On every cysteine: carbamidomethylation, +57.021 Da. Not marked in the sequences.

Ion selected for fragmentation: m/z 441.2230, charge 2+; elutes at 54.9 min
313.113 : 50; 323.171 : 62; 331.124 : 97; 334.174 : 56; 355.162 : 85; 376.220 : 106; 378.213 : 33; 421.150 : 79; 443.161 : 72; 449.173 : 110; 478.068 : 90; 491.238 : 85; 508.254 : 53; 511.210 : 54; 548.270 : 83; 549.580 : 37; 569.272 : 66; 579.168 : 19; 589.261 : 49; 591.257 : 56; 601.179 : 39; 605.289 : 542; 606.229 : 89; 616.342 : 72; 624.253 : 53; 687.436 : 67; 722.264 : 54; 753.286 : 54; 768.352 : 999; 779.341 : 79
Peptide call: IYGGDTQK
Assignment confidence: confident, 99%
Modifications: none
Calculated monoisotopic mass: 880.4290 Da
Mass error: +2.7 ppm
Share of listed intensity explained: 59%
Organism: Flavobacterium johnsoniae
Precursor neutral mass: 880.431 Da
Residues whose order the peaks leave open: T6-K8
Identified fragments:
313.113 : 50 = unassigned; 323.171 : 62 = unassigned; 331.124 : 97 = internal-GGDT; 334.174 : 56 = b3; 355.162 : 85 = unassigned; 376.220 : 106 = y3; 378.213 : 33 = unassigned; 421.150 : 79 = unassigned; 443.161 : 72 = unassigned; 449.173 : 110 = unassigned; 478.068 : 90 = unassigned; 491.238 : 85 = y4; 508.254 : 53 = unassigned; 511.210 : 54 = unassigned; 548.270 : 83 = y5; 549.580 : 37 = unassigned; 569.272 : 66 = unassigned; 579.168 : 19 = unassigned; 589.261 : 49 = b6-H2O; 591.257 : 56 = unassigned; 601.179 : 39 = unassigned; 605.289 : 542 = y6; 606.229 : 89 = unassigned; 616.342 : 72 = unassigned; 624.253 : 53 = unassigned; 687.436 : 67 = unassigned; 722.264 : 54 = unassigned; 753.286 : 54 = unassigned; 768.352 : 999 = y7; 779.341 : 79 = unassigned

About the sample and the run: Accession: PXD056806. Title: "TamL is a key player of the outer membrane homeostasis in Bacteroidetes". Taxonomy: Flavobacterium johnsoniae. Experimental condition: medium: CYE medium. Digested with trypsin. Mass spectrometer used: timsTOF Pro.